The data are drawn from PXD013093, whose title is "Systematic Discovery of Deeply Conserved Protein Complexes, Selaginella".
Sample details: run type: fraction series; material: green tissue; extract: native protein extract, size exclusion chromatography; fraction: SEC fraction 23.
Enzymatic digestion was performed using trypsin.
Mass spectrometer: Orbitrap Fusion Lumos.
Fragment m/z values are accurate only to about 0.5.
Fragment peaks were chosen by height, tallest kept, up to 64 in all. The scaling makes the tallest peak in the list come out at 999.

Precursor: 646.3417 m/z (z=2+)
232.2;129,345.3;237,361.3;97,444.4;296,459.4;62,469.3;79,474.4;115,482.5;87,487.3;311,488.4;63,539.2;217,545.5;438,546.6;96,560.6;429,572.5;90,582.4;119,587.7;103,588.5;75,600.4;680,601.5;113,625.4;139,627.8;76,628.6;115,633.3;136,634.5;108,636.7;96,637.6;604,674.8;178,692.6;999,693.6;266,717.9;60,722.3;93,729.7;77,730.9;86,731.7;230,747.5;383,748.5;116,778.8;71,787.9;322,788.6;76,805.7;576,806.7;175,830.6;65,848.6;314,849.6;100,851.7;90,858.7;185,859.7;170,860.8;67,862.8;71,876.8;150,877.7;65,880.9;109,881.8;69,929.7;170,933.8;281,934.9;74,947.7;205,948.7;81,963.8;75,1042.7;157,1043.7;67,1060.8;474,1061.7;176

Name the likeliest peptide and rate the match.
GDWGALFTVLGR
How sure: 0.99

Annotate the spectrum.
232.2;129 y2,345.3;237 y3,361.3;97 unassigned,444.4;296 y4,459.4;62 a5,469.3;79 b5-H2O,474.4;115 unassigned,482.5;87 unassigned,487.3;311 b5,488.4;63 b5 13C,539.2;217 unassigned,545.5;438 y5,546.6;96 y5 13C,560.6;429 y10²⁺,572.5;90 a6,582.4;119 b6-H2O,587.7;103 unassigned,588.5;75 unassigned,600.4;680 b6,601.5;113 b6 13C,625.4;139 unassigned,627.8;76 unassigned,628.6;115 unassigned,633.3;136 unassigned,634.5;108 unassigned,636.7;96 unassigned,637.6;604 prec-H2O²⁺,674.8;178 unassigned,692.6;999 y6,693.6;266 y6 13C,717.9;60 unassigned,722.3;93 unassigned,729.7;77 unassigned,730.9;86 unassigned,731.7;230 unassigned,747.5;383 b7,748.5;116 b7 13C,778.8;71 unassigned,787.9;322 unassigned,788.6;76 unassigned,805.7;576 y7,806.7;175 y7 13C,830.6;65 b8-H2O,848.6;314 b8,849.6;100 b8 13C,851.7;90 unassigned,858.7;185 y8-H2O,859.7;170 unassigned,860.8;67 unassigned,862.8;71 unassigned,876.8;150 y8,877.7;65 y8 13C,880.9;109 unassigned,881.8;69 unassigned,929.7;170 unassigned,933.8;281 y9,934.9;74 y9 13C,947.7;205 b9,948.7;81 b9 13C,963.8;75 unassigned,1042.7;157 b10-H2O,1043.7;67 unassigned,1060.8;474 b10,1061.7;176 b10 13C